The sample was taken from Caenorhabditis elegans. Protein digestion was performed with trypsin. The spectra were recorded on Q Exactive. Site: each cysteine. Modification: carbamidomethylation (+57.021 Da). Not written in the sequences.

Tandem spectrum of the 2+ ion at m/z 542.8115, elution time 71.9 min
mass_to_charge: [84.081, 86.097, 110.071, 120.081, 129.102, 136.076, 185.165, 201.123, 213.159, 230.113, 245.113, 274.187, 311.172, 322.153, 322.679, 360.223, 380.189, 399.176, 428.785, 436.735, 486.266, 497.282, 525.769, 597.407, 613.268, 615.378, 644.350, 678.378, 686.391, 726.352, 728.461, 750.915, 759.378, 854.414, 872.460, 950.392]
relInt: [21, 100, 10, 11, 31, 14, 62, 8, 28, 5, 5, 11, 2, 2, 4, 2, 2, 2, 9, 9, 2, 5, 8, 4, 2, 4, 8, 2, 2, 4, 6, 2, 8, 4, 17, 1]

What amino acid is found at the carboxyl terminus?
Lysine, written K.

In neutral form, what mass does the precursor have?
It is 1083.608 Da, since (m/z − 1.00728) × 2 gives that value.

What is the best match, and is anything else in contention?
LVLDFHNVK
Estimated confidence: firm
Other possibilities: none in contention

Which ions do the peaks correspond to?
immonium K-NH3 (84.081), immonium L/I (86.097), immonium H (110.071), immonium F (120.081), y1-H2O (129.102), a2 (185.165), b2 (213.159), y5(2+) (322.679), y3 (360.223), y6(2+) (380.189), FHN internal (399.176), y7(2+) (436.735), y8(2+) (486.266), y4 (497.282), y5 (644.350), y6 (759.378), y7 (872.460)

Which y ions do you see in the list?
y3, y4, y5, y6, y7 and y8.